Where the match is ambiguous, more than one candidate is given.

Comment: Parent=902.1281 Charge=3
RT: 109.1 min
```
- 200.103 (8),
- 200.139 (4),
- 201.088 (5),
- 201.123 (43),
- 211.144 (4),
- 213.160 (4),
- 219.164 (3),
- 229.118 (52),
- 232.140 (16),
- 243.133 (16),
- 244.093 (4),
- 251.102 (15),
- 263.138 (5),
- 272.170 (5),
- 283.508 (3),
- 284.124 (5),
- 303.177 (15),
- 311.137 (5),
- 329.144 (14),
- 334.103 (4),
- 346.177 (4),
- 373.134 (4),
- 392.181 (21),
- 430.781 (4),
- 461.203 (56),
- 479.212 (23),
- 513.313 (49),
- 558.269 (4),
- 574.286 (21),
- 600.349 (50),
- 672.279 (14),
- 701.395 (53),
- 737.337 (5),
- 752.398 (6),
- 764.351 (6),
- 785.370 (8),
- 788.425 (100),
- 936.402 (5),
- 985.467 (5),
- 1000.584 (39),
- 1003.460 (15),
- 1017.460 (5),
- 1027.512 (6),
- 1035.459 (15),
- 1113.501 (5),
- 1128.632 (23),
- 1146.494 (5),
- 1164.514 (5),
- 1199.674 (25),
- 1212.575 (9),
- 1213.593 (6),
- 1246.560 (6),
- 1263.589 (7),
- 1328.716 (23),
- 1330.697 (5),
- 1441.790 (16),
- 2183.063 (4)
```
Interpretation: DIYSIGDAEAEVIEAQVLSTSPIAGR (99%)
Modifications: none; Molecular formula: C117H190N30O43; Calculated mass: 2703.3603 Da; Mass error: +0.8 ppm; Backbone bonds with an ion: 17 of 25; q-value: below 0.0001; Protein match: Trk system potassium uptake protein TrkA (Pden_4126, A1B9J6); Residues: 373-398; Neutral mass: 2703.362 Da; Order not shown by the fragments: D1-I2, I5-D7, A8-A10, V17-L18, P22-I23, G25-R26
Ions assigned: 200.103 (int. AQ), 201.088 (int. AE), 201.123 (a2), 211.144 (int. PI), 213.160 (int. VI), 229.118 (b2), 232.140 (y2), 243.133 (int. IE), 244.093 (int. GDA), 251.102 (int. YS), 303.177 (y3), 311.137 (int. EAQ-H2O), 329.144 (int. EAQ), 373.134 (int. GDAE), 392.181 (b3), 461.203 (b4-H2O), 479.212 (b4), 513.313 (y5), 574.286 (b5-H2O), 600.349 (y6), 701.395 (y7), 764.351 (b7), 788.425 (y8), 1000.584 (y10), 1017.460 (b10-H2O), 1035.459 (b10), 1128.632 (y11), 1146.494 (b11-H2O), 1164.514 (b11), 1199.674 (y12), 1263.589 (b12), 1328.716 (y13), 1441.790 (y14)

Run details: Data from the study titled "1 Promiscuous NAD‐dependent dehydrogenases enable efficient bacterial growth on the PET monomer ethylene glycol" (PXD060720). Biological source: Paracoccus denitrificans SD1. Recorded for this sample: material: cells. Protease used: trypsin. The peptide ions were fragmented by HCD; the mass spectrometer was Orbitrap Exploris 480.